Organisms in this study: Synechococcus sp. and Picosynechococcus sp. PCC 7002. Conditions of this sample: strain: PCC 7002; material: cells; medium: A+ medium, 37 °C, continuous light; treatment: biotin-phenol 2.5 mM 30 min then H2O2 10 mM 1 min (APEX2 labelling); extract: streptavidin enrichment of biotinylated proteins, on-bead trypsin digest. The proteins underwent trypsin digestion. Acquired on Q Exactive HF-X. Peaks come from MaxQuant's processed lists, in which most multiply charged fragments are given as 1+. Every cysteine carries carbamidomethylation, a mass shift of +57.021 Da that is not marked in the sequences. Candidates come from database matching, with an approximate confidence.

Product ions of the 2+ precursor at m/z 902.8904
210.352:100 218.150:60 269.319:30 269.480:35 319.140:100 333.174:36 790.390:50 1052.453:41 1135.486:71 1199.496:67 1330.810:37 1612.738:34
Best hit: NGFTSVM(+15.99)M(+15.99)DGSLEADAK
Posterior probability: 0.90
Also possible: none close
Mods: oxidation on M7 and oxidation on M8
Formula: C73H117N19O30S2
Error: +0.4 ppm
Bond coverage: 6 of 16
Order taken from the database: N1-F3, T4-V6, M8-D9, G10-A14, A16-K17
Annotation: y2 at 218.150; b3 at 319.140; y3 at 333.174; y8 at 790.390; y10 at 1052.453; y11-CH4SO at 1135.486; y11 at 1199.496